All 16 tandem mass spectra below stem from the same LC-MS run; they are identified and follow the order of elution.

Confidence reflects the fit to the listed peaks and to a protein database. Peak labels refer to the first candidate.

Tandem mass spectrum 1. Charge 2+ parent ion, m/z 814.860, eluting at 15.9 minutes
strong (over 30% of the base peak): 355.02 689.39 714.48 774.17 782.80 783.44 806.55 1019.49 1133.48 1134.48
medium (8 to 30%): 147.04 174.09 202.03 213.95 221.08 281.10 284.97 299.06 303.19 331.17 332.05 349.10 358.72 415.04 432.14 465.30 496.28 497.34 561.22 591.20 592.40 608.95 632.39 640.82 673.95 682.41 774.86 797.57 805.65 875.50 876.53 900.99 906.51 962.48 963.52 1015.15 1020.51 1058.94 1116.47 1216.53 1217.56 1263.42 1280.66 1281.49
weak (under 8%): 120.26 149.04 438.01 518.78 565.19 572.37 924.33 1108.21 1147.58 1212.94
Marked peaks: 147.04 (y1), 303.19 (y2), 432.14 (y3), 561.22 (y4), 632.39 (y5), 689.39 (y6), 875.50 (y7), 962.48 (y8), 1019.49 (y9), 1133.48 (y10), 1280.66 (y11), 640.82 (y11^2), 714.48 (y12^2), 202.03 (b2), 349.10 (b3), 496.28 (b4), 1116.47 (y10-NH3), 331.17 (b3-H2O), 174.09 (a2), 120.26 (immonium F), 963.52 (y8 isotope), 1020.51 (y9 isotope), 1134.48 (y10 isotope), 1281.49 (y11 isotope)
Rank 1: NSFM[Oxidation]NGSWGAEERK - 0.99
Modified residues: oxidation on M4
Chemical formula: C68H101N21O24S
Explained intensity: 37%
Organism: Mus musculus

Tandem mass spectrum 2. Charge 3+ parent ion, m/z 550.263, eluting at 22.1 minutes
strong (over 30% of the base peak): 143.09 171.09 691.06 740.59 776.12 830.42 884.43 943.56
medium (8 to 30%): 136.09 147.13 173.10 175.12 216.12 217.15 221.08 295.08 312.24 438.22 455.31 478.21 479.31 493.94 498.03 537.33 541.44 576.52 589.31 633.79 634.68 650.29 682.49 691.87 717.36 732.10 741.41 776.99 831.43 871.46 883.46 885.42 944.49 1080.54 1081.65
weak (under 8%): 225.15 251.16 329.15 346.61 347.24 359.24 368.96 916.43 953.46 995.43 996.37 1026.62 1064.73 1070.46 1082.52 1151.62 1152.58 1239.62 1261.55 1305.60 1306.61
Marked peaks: 175.12 (y1), 576.52 (y5), 691.06 (y6), 589.31 (y10^2), 173.10 (b2), 359.24 (b3), 537.33 (b9^2), 136.09 (immonium Y), 691.87 (y6 isotope)
Rank 1: DGWLYGEHDTTKAR - 0.90
Modified residues: none
Chemical formula: C72H105N21O24
Explained intensity: 18%
Organism: Mus musculus

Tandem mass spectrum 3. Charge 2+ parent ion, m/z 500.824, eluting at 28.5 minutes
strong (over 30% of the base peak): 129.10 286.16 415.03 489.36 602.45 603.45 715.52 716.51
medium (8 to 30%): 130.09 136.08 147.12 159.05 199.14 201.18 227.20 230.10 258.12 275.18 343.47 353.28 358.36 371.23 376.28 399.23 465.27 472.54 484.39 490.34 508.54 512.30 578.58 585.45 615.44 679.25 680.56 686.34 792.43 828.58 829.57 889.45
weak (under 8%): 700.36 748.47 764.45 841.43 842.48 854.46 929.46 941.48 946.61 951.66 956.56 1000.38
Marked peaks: 147.12 (y1), 275.18 (y2), 376.28 (y3), 489.36 (y4), 602.45 (y5), 715.52 (y6), 828.58 (y7), 415.03 (y7^2), 472.54 (y8^2), 286.16 (b3), 399.23 (b4), 512.30 (b5), 854.46 (b8), 129.10 (y1-H2O), 585.45 (y5-NH3), 258.12 (a3), 371.23 (a4), 490.34 (y4 isotope), 603.45 (y5 isotope), 829.57 (y7 isotope)
Rank 1: GDLLILTKK - 0.99
Modified residues: none
Chemical formula: C46H85N11O13
Explained intensity: 63%
Organism: Mus musculus

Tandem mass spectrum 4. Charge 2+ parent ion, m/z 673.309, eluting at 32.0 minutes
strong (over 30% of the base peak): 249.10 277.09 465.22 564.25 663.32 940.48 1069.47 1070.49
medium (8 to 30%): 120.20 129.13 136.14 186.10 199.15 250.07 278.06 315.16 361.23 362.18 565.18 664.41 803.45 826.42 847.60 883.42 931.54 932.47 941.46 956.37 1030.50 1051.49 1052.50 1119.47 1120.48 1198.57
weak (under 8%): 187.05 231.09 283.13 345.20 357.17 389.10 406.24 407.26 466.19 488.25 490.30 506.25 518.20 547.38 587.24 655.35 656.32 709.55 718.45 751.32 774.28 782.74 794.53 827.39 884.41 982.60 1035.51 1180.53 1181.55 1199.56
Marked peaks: 362.18 (y3), 465.22 (y4), 564.25 (y5), 663.32 (y6), 826.42 (y7), 883.42 (y8), 940.48 (y9), 1069.47 (y10), 1198.57 (y11), 277.09 (b2), 406.24 (b3), 129.13 (y1-H2O), 231.09 (y2-NH3), 345.20 (y3-NH3), 1051.49 (y10-H2O), 1180.53 (y11-H2O), 389.10 (b3-NH3), 249.10 (a2), 956.37 (a9), 136.14 (immonium Y), 466.19 (y4 isotope), 565.18 (y5 isotope), 827.39 (y7 isotope), 884.41 (y8 isotope), 941.46 (y9 isotope), 1070.49 (y10 isotope)
Rank 1: FEEGGYVVCNTK - 0.90
Organism: Mus musculus

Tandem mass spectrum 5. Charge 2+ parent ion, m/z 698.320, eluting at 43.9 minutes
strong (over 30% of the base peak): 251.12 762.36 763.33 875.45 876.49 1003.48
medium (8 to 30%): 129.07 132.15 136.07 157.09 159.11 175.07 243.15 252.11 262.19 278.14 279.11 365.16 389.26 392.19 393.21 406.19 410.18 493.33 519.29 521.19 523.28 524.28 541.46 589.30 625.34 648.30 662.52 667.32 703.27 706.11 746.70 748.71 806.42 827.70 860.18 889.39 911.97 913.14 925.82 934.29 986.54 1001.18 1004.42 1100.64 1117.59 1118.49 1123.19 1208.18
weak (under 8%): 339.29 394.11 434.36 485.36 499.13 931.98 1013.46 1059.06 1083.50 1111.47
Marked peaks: 175.07 (y1), 278.14 (y2), 406.19 (y3), 519.29 (y4), 648.30 (y5), 762.36 (y6), 875.45 (y7), 1003.48 (y8), 1117.59 (y9), 279.11 (b2), 393.21 (b3), 521.19 (b4), 1118.49 (b9), 157.09 (y1-H2O), 251.12 (a2), 365.16 (a3), 136.07 (immonium Y), 394.11 (b3 isotope), 763.33 (y6 isotope), 876.49 (y7 isotope), 1004.42 (y8 isotope)
Rank 1: DYNQLNELQCR - 0.90
Organism: Mus musculus

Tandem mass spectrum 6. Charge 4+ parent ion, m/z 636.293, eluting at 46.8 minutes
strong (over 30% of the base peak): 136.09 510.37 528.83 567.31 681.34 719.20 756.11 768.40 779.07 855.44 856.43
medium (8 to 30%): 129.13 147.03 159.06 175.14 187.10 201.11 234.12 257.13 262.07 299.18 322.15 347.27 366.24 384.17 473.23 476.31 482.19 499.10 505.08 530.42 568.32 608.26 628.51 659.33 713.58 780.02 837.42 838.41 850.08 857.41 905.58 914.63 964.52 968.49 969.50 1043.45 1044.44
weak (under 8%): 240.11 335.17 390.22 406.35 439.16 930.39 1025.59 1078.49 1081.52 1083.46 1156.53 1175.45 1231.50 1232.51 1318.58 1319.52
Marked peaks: 147.03 (y1), 234.12 (y2), 347.27 (y3), 510.37 (y4), 567.31 (y5), 681.34 (y6), 768.40 (y7), 855.44 (y8), 968.49 (y9), 1081.52 (y10), 1156.53 (b10), 129.13 (y1-H2O), 838.41 (y8-NH3), 779.07 (b14-H2O^2), 322.15 (a2), 1231.50 (a11), 837.42 (y8-H2O or a7), 136.09 (immonium Y), 159.06 (immonium W), 568.32 (y5 isotope), 856.43 (y8 isotope), 969.50 (y9 isotope)
Rank 1: YWCRQGASGM[+15.9949]CTTLISSNGYLSK - 0.90
Organism: Mus musculus

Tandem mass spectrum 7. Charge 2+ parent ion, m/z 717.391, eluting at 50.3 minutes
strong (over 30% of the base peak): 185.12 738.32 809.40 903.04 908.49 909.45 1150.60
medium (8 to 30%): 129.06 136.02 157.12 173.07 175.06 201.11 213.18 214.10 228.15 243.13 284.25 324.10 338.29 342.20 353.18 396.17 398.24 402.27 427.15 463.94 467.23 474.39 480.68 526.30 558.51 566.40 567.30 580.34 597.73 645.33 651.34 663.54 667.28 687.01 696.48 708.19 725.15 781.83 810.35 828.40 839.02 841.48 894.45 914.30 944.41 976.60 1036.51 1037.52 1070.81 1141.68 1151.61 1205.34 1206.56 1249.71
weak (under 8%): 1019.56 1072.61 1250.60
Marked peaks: 175.06 (y1), 338.29 (y2), 467.23 (y3), 566.40 (y4), 667.28 (y5), 738.32 (y6), 809.40 (y7), 908.49 (y8), 1036.51 (y9), 1150.60 (y10), 1249.71 (y11), 185.12 (b2), 284.25 (b3), 398.24 (b4), 526.30 (b5), 696.48 (b7), 1019.56 (y9-NH3), 157.12 (a2 or y1-H2O), 136.02 (immonium Y), 810.35 (y7 isotope), 909.45 (y8 isotope), 1037.52 (y9 isotope), 1151.61 (y10 isotope), 1250.60 (y11 isotope)
Rank 1: ALVNQVAATVEYR - 0.99
Modified residues: none
Chemical formula: C63H104N18O20
Explained intensity: 52%
Organism: Mus musculus

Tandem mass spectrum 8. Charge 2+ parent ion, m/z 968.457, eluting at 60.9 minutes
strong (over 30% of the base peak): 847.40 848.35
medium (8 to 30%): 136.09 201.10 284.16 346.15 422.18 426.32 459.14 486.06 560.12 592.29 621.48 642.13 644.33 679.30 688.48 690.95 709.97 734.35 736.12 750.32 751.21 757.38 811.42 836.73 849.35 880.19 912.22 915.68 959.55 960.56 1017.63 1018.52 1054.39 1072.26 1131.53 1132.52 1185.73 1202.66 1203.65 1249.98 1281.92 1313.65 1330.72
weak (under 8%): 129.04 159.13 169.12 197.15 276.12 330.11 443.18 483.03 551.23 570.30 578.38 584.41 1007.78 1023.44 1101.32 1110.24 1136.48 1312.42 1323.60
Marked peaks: 422.18 (y4), 592.29 (y6), 679.30 (y7), 750.32 (y8), 847.40 (y9), 1017.63 (y11), 1131.53 (y12), 1202.66 (y13), 1330.72 (y14), 912.22 (y18^2), 330.11 (b3), 459.14 (b4), 734.35 (b6), 129.04 (y1-H2O), 1313.65 (y14-NH3), 197.15 (b2-H2O), 578.38 (a5), 959.55 (parent-H2O^2), 848.35 (y9 isotope), 1132.52 (y12 isotope), 1203.65 (y13 isotope)
Rank 1: LTDEFQANGIPASGICDGK - 0.90
Organism: Mus musculus

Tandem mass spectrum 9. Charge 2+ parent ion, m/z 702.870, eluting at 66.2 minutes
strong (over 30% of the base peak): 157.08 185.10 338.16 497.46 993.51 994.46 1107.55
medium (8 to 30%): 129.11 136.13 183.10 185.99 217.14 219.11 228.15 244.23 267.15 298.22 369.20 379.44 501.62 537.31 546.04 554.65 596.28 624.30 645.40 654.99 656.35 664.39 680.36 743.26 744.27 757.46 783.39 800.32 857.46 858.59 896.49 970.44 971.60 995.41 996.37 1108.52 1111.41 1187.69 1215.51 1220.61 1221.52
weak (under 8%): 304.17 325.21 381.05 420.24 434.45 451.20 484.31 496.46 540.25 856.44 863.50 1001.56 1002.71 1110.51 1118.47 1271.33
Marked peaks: 338.16 (y2), 680.36 (y5), 783.39 (y6), 896.49 (y7), 993.51 (y8), 497.46 (y8^2), 1107.55 (y9), 1220.61 (y10), 185.10 (b2), 298.22 (b3), 157.08 (a2 or y1-H2O), 136.13 (immonium Y), 994.46 (y8 isotope), 1108.52 (y9 isotope), 1221.52 (y10 isotope)
Rank 1: AILNPLCQVDYR - 0.90
Organism: Mus musculus

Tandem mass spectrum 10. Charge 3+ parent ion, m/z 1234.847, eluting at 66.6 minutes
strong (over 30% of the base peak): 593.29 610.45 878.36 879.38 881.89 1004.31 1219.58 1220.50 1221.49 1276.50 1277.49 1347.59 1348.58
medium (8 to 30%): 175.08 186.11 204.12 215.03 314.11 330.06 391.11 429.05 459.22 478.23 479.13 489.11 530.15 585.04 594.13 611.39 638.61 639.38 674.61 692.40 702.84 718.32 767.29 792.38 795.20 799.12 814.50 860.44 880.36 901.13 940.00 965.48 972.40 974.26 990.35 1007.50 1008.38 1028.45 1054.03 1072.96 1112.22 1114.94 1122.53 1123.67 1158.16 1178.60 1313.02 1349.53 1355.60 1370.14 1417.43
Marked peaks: 175.08 (y1), 391.11 (y3), 478.23 (y4), 593.29 (y5), 692.40 (y6), 878.36 (y8), 1007.50 (y9), 1122.53 (y10), 1219.58 (y11), 610.45 (y11^2), 1276.50 (y12), 1347.59 (y13), 674.61 (y13^2), 1313.02 (y25^2), 314.11 (b3), 965.48 (b8), 1028.45 (b18^2), 1114.94 (b20^2), 1178.60 (b21^2), 860.44 (y8-H2O), 594.13 (y5 isotope), 1008.38 (y9 isotope), 1123.67 (y10 isotope), 1220.50 (y11 isotope), 1277.49 (y12 isotope)
Rank 1: VDVDEYDENKFVDEEDGGDGQAGPDEGEVDSCLR - 0.90
Organism: Mus musculus

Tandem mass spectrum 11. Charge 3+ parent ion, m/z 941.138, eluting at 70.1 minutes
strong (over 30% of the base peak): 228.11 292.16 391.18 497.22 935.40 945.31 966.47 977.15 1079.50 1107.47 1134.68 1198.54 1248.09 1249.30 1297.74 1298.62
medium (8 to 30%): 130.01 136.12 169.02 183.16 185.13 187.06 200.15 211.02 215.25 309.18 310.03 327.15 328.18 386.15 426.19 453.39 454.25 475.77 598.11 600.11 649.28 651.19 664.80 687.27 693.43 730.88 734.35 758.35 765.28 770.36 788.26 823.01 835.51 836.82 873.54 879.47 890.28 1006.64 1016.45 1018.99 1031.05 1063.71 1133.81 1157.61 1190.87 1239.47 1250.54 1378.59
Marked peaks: 693.43 (y6), 1006.64 (y10), 977.15 (y18^2), 1198.54 (y22^2), 1248.09 (y23^2), 1297.74 (y24^2), 228.11 (b2), 327.15 (b3), 966.47 (b9), 309.18 (b3-H2O), 200.15 (a2), 935.40 (parent-H2O^3), 136.12 (immonium Y)
Rank 1: QVVVEGQEPANFWM[Oxidation]ALGGKAPYANTK - 0.90
Modified residues: oxidation on M14
Chemical formula: C127H193N33O38S
Explained intensity: 29%
Organism: Mus musculus

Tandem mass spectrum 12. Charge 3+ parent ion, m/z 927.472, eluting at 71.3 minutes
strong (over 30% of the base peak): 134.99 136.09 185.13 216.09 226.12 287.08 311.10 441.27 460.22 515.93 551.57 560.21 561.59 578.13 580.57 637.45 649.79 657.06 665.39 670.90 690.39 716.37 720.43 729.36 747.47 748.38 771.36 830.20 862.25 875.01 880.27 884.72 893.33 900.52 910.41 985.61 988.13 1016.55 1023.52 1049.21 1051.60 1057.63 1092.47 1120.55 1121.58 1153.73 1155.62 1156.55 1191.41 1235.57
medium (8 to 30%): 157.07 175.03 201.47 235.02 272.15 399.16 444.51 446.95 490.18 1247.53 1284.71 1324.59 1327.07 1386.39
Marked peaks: 175.03 (y1), 201.47 (y3^2), 690.39 (y7), 747.47 (y8), 910.41 (y9), 1023.52 (y10), 1120.55 (y11), 1155.62 (y22^2), 1191.41 (y23^2), 185.13 (b2), 272.15 (b3), 1153.73 (b11), 157.07 (y1-H2O or a2), 1121.58 (y11 isotope)
Rank 1: AISQAVDQALRGTSDFPLYGGGSSVQR - 0.99
Modified residues: none
Chemical formula: C119H190N36O41
Explained intensity: 26%
Organism: Mus musculus

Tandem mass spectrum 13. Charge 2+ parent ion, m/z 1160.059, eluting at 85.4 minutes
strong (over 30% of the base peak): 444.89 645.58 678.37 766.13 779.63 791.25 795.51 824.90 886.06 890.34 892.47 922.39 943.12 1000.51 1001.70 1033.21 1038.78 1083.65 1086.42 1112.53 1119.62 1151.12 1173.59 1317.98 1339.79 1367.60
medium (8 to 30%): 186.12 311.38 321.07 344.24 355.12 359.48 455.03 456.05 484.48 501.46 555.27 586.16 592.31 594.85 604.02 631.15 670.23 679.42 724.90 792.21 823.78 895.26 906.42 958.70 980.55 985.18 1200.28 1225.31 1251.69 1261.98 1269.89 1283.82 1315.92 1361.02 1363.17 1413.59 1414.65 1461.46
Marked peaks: 678.37 (y6), 890.34 (y8), 1119.62 (y10), 1413.59 (y12), 943.12 (y16^2), 906.42 (b8), 1200.28 (b10), 355.12 (y3-H2O), 1151.12 (parent-H2O^2), 1414.65 (y12 isotope)
Rank 1: EFGTDWAVYMTKPDGTFVVR - 0.90
Modified residues: none
Chemical formula: C107H155N25O31S
Explained intensity: 19%
Organism: Mus musculus

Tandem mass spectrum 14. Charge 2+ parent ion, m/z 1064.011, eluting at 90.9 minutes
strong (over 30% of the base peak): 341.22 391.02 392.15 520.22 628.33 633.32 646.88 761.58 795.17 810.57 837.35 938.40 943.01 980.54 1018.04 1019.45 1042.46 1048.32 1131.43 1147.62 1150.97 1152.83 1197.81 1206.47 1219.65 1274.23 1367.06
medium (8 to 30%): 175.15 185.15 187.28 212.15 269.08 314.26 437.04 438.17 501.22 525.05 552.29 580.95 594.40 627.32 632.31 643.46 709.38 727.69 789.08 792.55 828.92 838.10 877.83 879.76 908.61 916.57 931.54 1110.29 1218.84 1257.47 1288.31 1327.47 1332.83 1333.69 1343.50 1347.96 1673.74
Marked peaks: 175.15 (y1), 391.02 (y3), 520.22 (y4), 633.32 (y5), 931.54 (y8), 1131.43 (y10), 1332.83 (y12), 837.35 (y15^2), 341.22 (b4), 552.29 (b6), 795.17 (b8), 437.04 (b5-H2O), 438.17 (b5-NH3), 1333.69 (y12 isotope)
Rank 1: EGGPNPENNSSLANILELCR - 0.90
Organism: Mus musculus

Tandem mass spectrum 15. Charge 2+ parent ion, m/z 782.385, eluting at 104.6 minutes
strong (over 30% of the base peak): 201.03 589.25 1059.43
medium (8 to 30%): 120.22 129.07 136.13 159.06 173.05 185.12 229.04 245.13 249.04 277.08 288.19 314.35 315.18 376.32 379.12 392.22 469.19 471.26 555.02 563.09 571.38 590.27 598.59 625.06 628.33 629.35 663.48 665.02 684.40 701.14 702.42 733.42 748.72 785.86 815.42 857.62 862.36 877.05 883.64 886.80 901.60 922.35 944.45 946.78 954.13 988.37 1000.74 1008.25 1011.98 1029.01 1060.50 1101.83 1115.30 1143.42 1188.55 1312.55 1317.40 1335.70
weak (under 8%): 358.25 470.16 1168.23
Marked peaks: 379.12 (y3), 589.25 (y5), 702.42 (y6), 815.42 (y7), 944.45 (y8), 1059.43 (y9), 1188.55 (y10), 1335.70 (y11), 229.04 (b2), 862.36 (b7), 129.07 (y1-H2O), 358.25 (b3-H2O), 201.03 (a2), 590.27 (y5 isotope), 1060.50 (y9 isotope)
Rank 1: DLFEDELIPLCEK - 0.90
Organism: Mus musculus

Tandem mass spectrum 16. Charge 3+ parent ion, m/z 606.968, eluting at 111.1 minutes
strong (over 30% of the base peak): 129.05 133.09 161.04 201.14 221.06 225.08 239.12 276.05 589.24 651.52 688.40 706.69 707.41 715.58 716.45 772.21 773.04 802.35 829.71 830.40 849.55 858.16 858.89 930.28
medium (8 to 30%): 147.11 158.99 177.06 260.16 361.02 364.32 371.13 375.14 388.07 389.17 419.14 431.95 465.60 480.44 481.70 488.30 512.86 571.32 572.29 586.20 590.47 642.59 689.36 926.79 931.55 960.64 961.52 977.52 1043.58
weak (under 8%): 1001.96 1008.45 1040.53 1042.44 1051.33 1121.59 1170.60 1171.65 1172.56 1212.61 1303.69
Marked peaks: 147.11 (y1), 260.16 (y2), 488.30 (y4), 589.24 (y5), 688.40 (y6), 802.35 (y7), 465.60 (y8^2), 1043.58 (y9), 1172.56 (y10), 651.52 (y11^2), 772.21 (y13^2), 829.71 (y14^2), 858.89 (y15^2), 161.04 (b2), 276.05 (b3), 129.05 (y1-H2O), 571.32 (y5-H2O), 371.13 (b4-H2O), 1212.61 (b11-H2O), 133.09 (a2), 689.36 (y6 isotope)
Rank 1: CGDLEEELKNVTNNLK - 0.90
Organism: Mus musculus

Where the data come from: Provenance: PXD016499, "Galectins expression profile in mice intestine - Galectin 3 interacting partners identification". Sample from Mus musculus. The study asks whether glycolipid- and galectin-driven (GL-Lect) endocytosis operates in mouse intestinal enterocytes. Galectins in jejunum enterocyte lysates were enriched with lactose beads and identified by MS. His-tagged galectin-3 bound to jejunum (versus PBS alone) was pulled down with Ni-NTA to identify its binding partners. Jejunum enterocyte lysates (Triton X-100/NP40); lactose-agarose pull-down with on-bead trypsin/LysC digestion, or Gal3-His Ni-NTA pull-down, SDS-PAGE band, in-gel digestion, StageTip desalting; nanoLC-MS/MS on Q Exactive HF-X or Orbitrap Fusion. Experimental condition: strain: C57BL/6; material: jejunum enterocytes. Digestion was done with trypsin. Method used for fragmentation: HCD. MS2 resolution: low (0.5 m/z tolerance).